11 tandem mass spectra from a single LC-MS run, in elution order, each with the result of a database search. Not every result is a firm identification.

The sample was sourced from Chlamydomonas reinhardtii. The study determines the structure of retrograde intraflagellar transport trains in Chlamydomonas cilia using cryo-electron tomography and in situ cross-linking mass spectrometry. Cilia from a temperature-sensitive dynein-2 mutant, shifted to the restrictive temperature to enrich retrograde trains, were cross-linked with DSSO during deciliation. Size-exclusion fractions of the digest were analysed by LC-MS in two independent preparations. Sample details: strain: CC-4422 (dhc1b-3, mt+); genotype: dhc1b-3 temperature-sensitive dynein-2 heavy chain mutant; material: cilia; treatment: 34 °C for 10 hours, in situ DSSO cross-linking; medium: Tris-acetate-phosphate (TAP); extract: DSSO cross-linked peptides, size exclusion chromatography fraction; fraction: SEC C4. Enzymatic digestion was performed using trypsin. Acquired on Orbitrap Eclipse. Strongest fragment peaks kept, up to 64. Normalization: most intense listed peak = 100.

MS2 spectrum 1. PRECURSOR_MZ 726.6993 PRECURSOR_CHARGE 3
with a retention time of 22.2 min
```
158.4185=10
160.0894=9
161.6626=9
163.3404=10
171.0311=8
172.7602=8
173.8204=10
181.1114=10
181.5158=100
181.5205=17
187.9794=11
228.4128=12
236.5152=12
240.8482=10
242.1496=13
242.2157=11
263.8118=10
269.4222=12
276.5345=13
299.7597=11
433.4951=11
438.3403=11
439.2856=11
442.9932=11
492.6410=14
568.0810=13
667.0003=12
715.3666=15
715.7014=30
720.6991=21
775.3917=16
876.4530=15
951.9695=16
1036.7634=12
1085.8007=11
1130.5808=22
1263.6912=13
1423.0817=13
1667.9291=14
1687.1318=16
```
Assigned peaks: none made
Peptide matches: no confident match

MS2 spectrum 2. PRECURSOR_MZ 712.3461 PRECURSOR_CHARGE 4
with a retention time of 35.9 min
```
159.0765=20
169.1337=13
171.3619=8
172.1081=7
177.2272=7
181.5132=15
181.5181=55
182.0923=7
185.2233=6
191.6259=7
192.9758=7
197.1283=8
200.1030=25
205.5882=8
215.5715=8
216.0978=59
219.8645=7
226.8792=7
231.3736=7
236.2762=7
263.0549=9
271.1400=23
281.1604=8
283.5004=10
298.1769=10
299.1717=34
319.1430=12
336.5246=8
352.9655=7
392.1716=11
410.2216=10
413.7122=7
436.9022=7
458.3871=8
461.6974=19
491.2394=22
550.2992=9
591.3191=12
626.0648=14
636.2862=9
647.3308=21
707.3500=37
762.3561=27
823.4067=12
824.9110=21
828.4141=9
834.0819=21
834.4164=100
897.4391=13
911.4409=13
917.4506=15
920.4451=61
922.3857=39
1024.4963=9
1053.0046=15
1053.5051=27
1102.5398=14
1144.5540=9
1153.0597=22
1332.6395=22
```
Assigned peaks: none made
Peptide matches: not identified

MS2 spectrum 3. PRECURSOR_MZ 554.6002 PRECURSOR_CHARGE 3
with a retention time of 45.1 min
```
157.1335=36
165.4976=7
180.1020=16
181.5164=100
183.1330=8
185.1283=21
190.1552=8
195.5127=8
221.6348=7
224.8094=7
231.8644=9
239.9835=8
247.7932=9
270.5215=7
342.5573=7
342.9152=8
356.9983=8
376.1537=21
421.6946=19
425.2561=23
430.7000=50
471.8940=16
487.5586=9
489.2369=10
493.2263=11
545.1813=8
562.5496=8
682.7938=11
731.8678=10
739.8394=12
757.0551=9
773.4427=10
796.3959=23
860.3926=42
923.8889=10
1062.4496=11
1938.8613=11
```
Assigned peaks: none made
Peptide matches: unknown

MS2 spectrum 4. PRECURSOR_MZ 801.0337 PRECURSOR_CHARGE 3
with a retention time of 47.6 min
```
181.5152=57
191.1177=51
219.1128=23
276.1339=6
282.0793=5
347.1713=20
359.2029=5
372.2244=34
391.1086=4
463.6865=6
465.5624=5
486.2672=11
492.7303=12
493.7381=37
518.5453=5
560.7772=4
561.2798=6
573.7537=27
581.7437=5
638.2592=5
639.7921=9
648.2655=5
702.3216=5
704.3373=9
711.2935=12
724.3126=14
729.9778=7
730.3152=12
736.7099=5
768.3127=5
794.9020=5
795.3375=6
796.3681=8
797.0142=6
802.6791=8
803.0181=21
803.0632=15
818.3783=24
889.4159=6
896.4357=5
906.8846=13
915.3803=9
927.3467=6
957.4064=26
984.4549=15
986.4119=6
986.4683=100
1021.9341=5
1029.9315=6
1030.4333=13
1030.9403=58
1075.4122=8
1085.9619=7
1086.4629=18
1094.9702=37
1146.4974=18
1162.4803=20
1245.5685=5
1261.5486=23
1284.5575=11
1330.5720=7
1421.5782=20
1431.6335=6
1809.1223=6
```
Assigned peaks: none made
Peptide matches: no peptide assigned

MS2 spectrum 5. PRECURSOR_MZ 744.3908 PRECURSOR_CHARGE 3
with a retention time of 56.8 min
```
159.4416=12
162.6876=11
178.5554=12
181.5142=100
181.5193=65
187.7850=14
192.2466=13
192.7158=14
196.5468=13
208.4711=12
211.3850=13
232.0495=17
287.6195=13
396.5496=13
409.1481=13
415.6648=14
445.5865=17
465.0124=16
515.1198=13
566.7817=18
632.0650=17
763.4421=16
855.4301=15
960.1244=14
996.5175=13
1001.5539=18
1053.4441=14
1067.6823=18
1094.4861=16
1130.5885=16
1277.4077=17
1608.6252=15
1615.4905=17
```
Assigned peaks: y9 (1001.5539), y10 +E (1130.5885), y17^2 (996.5175)
Peptide matches: {"(-17.03)-QKTTYFLHVEPTDTVLEVK": "60%"}

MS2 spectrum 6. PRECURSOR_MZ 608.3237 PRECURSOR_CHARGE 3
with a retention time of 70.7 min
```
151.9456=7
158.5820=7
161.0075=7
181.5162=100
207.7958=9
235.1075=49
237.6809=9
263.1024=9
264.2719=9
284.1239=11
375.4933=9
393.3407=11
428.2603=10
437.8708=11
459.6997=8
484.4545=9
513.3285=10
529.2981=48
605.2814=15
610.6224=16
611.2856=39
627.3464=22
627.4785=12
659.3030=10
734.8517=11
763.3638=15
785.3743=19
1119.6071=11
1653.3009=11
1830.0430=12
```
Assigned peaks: none made
Peptide matches: none found

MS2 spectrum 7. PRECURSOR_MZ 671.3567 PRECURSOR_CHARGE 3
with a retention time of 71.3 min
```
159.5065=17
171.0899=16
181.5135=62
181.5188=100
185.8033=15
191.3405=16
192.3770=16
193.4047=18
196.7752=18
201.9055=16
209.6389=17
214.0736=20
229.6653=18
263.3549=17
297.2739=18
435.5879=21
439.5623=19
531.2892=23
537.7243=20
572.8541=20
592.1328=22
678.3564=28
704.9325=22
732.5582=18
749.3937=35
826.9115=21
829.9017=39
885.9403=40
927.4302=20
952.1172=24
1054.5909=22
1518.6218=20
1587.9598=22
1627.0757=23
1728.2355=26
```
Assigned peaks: y4 (531.2892), y5 +F (678.3564), y6 +A (749.3937), y14^2 (885.9403)
Peptide matches: {"KLLFGLC(+57.02)FFHAFVQER": "85%"}
Source protein: Dynein axonemal heavy chain 7 (CHLRE_05g244250v5, A0A2K3DSC5)
Residues: 3853-3868

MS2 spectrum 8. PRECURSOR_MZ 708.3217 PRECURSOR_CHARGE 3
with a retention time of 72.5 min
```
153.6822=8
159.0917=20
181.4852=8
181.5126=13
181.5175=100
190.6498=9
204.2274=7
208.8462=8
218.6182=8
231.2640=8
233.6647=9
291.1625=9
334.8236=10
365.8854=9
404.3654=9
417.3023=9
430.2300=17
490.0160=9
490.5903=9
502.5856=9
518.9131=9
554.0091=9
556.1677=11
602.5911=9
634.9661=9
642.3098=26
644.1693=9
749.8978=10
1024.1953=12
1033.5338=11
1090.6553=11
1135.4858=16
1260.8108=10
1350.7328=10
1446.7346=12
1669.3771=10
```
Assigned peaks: y4 (430.2300), y6 +PD (642.3098), y9 +FC(+57.02)W (1135.4858), imm W (159.0917)
Peptide matches: {"IWTGSADGTVFC(+57.02)WPDPEGK": "60%"}

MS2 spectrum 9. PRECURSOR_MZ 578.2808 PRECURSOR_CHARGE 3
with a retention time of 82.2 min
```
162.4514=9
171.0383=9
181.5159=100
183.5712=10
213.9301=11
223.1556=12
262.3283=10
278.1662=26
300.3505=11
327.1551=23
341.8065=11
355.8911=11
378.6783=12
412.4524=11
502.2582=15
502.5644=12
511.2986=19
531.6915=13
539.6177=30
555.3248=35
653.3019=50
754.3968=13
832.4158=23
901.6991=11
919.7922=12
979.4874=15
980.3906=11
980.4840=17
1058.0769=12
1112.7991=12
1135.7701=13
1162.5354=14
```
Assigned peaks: none made
Peptide matches: not identified

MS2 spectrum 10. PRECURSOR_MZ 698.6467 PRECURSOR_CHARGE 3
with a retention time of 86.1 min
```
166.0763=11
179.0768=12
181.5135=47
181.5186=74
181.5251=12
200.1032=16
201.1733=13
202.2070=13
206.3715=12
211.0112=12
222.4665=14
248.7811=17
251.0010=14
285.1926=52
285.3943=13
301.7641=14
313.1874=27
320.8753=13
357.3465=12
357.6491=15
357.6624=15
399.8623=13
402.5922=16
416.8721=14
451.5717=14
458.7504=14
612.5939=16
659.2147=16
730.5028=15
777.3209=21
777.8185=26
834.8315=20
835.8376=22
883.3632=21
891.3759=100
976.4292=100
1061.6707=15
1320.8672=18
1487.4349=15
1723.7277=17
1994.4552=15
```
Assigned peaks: none made
Peptide matches: unknown

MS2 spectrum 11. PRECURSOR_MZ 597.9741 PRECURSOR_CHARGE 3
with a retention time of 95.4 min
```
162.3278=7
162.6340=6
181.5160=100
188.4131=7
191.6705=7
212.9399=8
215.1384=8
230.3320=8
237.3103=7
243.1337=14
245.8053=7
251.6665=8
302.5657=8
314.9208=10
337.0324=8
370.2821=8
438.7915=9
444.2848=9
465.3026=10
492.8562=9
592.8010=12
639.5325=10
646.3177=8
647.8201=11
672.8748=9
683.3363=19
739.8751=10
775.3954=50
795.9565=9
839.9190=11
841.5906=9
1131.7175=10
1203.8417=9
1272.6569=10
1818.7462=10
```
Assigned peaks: none made
Peptide matches: unknown